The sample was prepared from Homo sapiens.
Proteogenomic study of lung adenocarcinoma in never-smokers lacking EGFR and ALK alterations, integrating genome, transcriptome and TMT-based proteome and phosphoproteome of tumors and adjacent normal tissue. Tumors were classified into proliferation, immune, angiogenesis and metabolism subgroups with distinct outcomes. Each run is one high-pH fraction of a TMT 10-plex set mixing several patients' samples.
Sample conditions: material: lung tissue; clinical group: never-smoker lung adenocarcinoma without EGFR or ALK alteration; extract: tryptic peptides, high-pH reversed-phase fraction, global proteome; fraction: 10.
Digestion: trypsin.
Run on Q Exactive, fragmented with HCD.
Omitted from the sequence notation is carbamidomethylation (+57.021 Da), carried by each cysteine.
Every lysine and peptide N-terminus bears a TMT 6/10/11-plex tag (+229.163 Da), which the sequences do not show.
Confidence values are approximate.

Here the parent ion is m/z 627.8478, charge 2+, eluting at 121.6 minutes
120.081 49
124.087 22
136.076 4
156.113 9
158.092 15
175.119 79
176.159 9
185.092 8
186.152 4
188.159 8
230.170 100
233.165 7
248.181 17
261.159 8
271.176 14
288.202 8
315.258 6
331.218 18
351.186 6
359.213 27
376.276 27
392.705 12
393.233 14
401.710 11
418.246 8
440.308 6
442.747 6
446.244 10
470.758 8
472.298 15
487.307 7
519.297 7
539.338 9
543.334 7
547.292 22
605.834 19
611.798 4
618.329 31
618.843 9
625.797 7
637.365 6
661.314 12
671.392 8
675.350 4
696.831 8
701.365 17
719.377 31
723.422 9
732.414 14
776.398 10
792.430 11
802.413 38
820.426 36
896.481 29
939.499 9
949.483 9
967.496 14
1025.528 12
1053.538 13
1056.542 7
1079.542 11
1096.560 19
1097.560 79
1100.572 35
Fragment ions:
mz,ion
175.119,y(1) +R
288.202,y(2) +L
637.365,y(5) +TTF
896.481,y(8) +STA
359.213,b(1) +E
446.244,b(2) +S
547.292,b(3) +T
618.329,b(4) +A
719.377,b(5) +T
820.426,b(6) +T
967.496,b(7) +F
158.092,y(1)-NH3
271.176,y(2)-NH3
792.430,y(7)-NH3
701.365,b(5)-H2O
802.413,b(6)-H2O
949.483,b(7)-H2O
331.218,a(1)
418.246,a(2)
519.297,a(3)
939.499,a(7)
618.843,precursor-H2O^2
233.165,internal FL-CO
261.159,internal FL
120.081,immonium F
230.170,intact tag
Call: ESTATTFLR
How sure: 99%
Modified residues: only the fixed ones; Chemical formula: C52[13C]4H92N13[15N]O18; Calculated monoisotopic mass: 1253.6819 Da; Precursor error: -0.6 ppm; Bonds covered: 8 of 8; From protein: Protein YIPF4 (YIPF4, Q9BSR8); Residues: 48-56